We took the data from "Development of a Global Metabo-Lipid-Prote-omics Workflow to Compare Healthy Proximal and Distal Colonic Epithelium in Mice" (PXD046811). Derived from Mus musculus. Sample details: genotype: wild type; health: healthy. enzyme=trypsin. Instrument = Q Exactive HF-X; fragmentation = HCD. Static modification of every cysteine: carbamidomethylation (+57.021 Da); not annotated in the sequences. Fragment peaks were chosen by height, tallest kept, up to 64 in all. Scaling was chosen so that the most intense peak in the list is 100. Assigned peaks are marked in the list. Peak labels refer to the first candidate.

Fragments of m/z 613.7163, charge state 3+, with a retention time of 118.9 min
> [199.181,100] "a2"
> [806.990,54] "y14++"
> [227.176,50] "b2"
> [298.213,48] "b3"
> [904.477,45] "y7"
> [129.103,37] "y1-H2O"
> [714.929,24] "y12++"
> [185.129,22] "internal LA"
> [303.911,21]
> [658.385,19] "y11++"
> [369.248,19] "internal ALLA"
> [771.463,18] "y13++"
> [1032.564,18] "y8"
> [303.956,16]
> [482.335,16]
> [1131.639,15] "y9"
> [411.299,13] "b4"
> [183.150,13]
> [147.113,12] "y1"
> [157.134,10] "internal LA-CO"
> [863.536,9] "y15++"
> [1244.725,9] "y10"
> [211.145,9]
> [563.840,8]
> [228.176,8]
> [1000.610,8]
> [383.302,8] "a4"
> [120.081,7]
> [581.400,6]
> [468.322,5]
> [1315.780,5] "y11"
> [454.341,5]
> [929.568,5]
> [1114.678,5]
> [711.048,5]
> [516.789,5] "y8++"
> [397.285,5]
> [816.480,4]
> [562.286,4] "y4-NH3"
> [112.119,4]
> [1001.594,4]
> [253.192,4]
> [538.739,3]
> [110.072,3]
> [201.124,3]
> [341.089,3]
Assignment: LLALLALVKPEVW[Dioxidation]TLK
Reliability: very likely, 85%
Other possibilities: anything else, long shot, 15%
PTMs: dioxidation on W13
Chemical formula: C89H151N19O22
Calculated mass: 1838.1281 Da
Precursor error: -0.6 ppm
Matched intensity: 76%
Bonds covered: 10 of 15
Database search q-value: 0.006
Organism: Mus musculus
Neutral mass: 1838.127 Da